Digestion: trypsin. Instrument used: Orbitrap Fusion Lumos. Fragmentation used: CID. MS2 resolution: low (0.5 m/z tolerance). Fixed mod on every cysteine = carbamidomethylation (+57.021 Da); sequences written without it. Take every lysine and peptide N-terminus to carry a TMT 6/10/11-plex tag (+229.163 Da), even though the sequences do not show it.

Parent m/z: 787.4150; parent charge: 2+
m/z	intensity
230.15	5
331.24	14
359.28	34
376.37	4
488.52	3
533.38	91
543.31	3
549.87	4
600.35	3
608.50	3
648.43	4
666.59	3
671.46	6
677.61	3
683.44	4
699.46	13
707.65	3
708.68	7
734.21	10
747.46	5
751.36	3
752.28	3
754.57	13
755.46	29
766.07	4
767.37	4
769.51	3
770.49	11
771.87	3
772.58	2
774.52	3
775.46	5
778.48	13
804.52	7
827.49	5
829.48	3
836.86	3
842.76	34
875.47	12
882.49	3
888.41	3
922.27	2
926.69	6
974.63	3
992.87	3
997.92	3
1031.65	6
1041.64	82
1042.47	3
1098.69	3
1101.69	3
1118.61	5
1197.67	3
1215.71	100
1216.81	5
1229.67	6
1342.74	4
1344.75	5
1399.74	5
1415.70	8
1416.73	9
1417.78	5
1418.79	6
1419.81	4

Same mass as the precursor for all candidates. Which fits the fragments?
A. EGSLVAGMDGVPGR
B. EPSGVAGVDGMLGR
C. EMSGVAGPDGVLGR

(B)
Matching b and y ions: 7 for A, 22 for B and 9 for C.

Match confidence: 0.99
Ions assigned: y5 533.38; y6 648.43; y7 747.46; y8 804.52; y9 875.47; y10 974.63; y11 1031.65; y12 1118.61; y13 1215.71; y13²⁺ 608.50; b1 359.28; b3 543.31; b4 600.35; b5 699.46; b6 770.49; b7 827.49; b8 926.69; b9 1041.64; b10 1098.69; b11 1229.67; b12 1342.74; b13 1399.74; y12-NH3 1101.69; y13-H2O 1197.67; a1 331.24; a5 671.46; precursor-H2O²⁺ 778.48; b9 isotope 1042.47; y13 isotope 1216.81